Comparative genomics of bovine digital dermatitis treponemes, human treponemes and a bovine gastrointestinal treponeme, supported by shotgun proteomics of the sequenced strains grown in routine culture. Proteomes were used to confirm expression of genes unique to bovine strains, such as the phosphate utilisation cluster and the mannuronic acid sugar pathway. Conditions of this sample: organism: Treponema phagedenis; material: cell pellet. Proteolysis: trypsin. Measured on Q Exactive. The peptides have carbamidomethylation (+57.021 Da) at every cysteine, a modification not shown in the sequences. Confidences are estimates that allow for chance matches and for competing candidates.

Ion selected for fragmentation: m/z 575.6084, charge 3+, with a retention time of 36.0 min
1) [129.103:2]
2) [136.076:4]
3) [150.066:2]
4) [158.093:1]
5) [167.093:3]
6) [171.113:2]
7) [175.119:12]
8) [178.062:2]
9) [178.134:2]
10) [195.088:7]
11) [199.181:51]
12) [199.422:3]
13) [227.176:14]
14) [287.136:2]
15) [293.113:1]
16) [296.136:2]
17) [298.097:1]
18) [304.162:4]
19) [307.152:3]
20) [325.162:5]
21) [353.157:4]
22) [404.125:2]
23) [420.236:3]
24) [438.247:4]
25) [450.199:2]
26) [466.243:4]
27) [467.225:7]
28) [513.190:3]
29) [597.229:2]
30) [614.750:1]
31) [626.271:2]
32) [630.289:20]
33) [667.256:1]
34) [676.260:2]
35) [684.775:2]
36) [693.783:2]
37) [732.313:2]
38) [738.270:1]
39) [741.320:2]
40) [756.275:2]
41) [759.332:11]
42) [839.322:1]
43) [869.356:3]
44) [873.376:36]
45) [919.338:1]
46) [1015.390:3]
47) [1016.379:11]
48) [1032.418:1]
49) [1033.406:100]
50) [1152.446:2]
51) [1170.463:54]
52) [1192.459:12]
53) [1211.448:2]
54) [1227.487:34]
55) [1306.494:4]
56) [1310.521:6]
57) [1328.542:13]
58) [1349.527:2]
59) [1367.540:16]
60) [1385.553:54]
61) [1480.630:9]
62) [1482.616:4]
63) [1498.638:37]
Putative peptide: IIIGTGHCNEYYER
P(correct): 0.99
Modified residues: only the fixed ones
Chemical formula: C75H113N21O24S
Precursor mass error: +2.6 ppm
Bonds covered: 12 of 13
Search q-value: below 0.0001
From protein: 2-aminoethylphosphonate--pyruvate transaminase (FUT82_08635, A0A0B7GPP9)
Protein positions: 51-64
Precursor neutral mass: 1723.803 Da
Stretches of unproven order: none
Fragment annotation: 175.12 = y1, 304.16 = y2, 467.23 = y3, 630.29 = y4, 759.33 = y5, 873.38 = y6, 1033.41 = y7, 1170.46 = y8, 1227.49 = y9, 1328.54 = y10, 1385.55 = y11, 1498.64 = y12, 227.18 = b2, 158.09 = y1-17, 287.14 = y2-17, 450.20 = y3-17, 741.32 = y5-18, 1015.39 = y7-18, 1016.38 = y7-17, 1152.45 = y8-18, 1310.52 = y10-18, 1367.54 = y11-18, 1480.63 = y12-18, 199.18 = a2, 167.09 = internal GH-28, 171.11 = internal IG, 195.09 = internal GH, 293.11 = internal EY, 296.14 = internal TGH, 298.10 = internal HC, 353.16 = internal GTGH, 404.13 = internal CNE, 136.08 = Imm-Y